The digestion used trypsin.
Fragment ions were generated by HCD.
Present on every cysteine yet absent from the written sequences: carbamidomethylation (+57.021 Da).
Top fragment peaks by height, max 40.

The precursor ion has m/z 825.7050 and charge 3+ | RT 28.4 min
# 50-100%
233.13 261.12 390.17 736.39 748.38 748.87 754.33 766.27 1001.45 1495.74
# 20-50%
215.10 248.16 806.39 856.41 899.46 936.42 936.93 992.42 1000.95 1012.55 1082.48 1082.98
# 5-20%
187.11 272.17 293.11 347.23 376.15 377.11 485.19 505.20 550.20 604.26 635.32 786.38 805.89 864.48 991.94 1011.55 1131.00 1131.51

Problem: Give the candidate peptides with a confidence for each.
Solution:
- VDPYECTDPEEEFKPYEVTK | confident

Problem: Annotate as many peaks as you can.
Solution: 187.11 a2+, 215.10 b2+, 233.13 PY-CO internal, 248.16 y2+, 261.12 PY internal, 293.11 YE internal, 347.23 y3+, 376.15 DPY internal, 377.11 CTD internal, 390.17 PYE internal, 485.19 PEEE internal, 505.20 DPYE internal, 550.20 PYEC internal, 604.26 b5+, 635.32 y10++, 736.39 y6+, 748.38 y12++, 754.33 y18+++, 766.27 PYECTD internal, 805.89 y13++, 806.39 y13++ isotope, 856.41 y14++, 864.48 y7+, 936.42 y15++, 991.94 y16-H2O++, 992.42 y16-NH3++, 1000.95 y16++, 1001.45 y16++ isotope, 1011.55 y8+, 1082.48 y17++, 1082.98 y17++ isotope, 1131.00 y18++, 1495.74 y12+